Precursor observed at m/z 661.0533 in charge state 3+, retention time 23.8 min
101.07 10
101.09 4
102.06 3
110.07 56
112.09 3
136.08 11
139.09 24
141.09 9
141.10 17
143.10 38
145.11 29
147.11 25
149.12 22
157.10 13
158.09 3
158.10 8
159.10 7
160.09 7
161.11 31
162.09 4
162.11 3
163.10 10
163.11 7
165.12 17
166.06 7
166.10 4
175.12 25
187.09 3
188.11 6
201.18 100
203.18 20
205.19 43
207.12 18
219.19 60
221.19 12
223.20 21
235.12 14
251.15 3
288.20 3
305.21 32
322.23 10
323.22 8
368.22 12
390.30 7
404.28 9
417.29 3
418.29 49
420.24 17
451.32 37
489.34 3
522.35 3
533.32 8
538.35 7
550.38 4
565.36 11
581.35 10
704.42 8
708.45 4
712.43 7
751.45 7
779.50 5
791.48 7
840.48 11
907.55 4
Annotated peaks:
451.32  y1 +K(+304.21)
538.35  y2 +S
708.45  y4 +GL
779.50  y5 +A
907.55  y6 +Q
418.29  b1 +(+304.21)-L
565.36  b2 +F
712.43  b3 +F
840.48  b4 +Q
390.30  a1
101.07  imm. Q
110.07  imm. H
305.21  intact tag
Top candidate: (+304.21)-LFFQPHQAGLSK(+304.21), 99%
Modified residues: an iTRAQ 8-plex tag on the N-terminus and an iTRAQ 8-plex tag on K12
Chemical formula: C79[13C]14H145N23[15N]2O22
Theoretical neutral mass: 1980.1406 Da
Error: -1.3 ppm
Bonds covered: 9 of 11
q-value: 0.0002
Source protein: Ubiquitin-like modifier-activating enzyme 5 (A0A3Q1EXL0)
Protein's organism: Acanthochromis polyacanthus

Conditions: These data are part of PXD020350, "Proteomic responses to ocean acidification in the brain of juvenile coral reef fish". The biological material was derived from Acanthochromis polyacanthus. The sample: material: whole brain; time: juvenile, 5 weeks old; extract: protein, tryptic peptides, SCX fractionated; mixed channels: control and elevated CO2 (short-term, long-term, inter-generational) for sensitive and tolerant parental phenotypes. The proteins underwent trypsin digestion. What were the spectra measured on? Q Exactive HF.